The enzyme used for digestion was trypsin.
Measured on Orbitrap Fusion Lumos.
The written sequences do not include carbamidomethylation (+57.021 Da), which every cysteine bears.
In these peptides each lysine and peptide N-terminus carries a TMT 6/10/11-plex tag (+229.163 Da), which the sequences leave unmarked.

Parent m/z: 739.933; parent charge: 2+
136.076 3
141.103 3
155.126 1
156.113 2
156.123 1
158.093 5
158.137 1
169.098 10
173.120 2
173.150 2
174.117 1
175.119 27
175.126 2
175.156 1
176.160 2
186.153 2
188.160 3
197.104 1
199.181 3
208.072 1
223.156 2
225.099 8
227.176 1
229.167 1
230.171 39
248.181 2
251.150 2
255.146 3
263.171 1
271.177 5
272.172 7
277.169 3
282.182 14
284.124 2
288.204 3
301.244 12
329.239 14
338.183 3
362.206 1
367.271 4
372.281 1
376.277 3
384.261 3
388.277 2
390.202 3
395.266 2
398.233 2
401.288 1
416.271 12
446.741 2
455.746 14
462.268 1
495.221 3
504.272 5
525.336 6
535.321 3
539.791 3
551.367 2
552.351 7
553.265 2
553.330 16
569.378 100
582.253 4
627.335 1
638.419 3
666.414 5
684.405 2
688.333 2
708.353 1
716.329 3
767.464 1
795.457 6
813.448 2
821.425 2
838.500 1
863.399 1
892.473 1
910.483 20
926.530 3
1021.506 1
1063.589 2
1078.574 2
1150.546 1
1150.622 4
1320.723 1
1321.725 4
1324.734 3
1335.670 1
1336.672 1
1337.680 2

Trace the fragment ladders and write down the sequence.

The precursor appears at m/z 739.933 with charge 2+; its neutral mass is 1477.851 Da.

Start at 19.018 (water plus a proton) and follow the y series from the C-terminus:
y1 175.119: +156.101 = R
y2 288.204: +113.085 = L/I
y3 401.288: +113.084 = L/I
y5 569.378: +168.090 = a gap that fits A + P (order open)
y6 684.405: +115.027 = D
y7 813.448: +129.043 = E
y8 926.530: +113.082 = L/I
y9 1063.589: +137.059 = H
y10 1150.622: +87.033 = S
Going from the last y ion to the whole peptide (MH+): 328.24 = V with the terminal +229.16

b-ion series, N-terminus onward, starting at 1.007 (a proton):
b1 329.239: +328.232 = V with the terminal +229.16
b2 416.271: +87.032 = S
b3 553.330: +137.059 = H
b4 666.414: +113.084 = L/I
b5 795.457: +129.043 = E
b6 910.483: +115.026 = D
b8 1078.574: +168.091 = a gap that fits A + P (order open)
Gap from the last b ion to MH+ - H2O: 382.27 = a gap, left open

The steps fix VSHLED(168.091 Da)LLR, where a mass stands for residues that they leave open. Read L as L or I.

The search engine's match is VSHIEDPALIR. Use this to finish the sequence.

168.091 = PA (calculated 168.090)
Its calculated mass is 1477.846 Da, and the precursor gives 1477.851.

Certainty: high
What each peak is: y1 at 175.119, y2 at 288.204, y3 at 401.288, y5 at 569.378, y6 at 684.405, y7 at 813.448, y8 at 926.530, y9 at 1063.589, y10 at 1150.622, b1 at 329.239, b2 at 416.271, b3 at 553.330, b4 at 666.414, b5 at 795.457, b5++ at 398.233, b6 at 910.483, b6++ at 455.746, b7++ at 504.272, b8 at 1078.574, b8++ at 539.791, y1-NH3 at 158.093, y2-NH3 at 271.177, y3-NH3 at 384.261, y5-NH3 at 552.351, b3-H2O at 535.321, b6-H2O at 892.473, b6-H2O++ at 446.741, a1 at 301.244, a2 at 388.277, a3 at 525.336, a4 at 638.419, a5 at 767.464, internal PA-CO at 141.103, internal PA at 169.098, internal SH-CO at 197.104, internal LI-CO at 199.181, internal HI-CO at 223.156, internal SH at 225.099, internal LI at 227.176, internal HI at 251.150, internal PAL at 282.182, internal DPA at 284.124, internal SHI at 338.183, internal PALI at 395.266, internal HIED at 495.221, cleaved tag at 230.171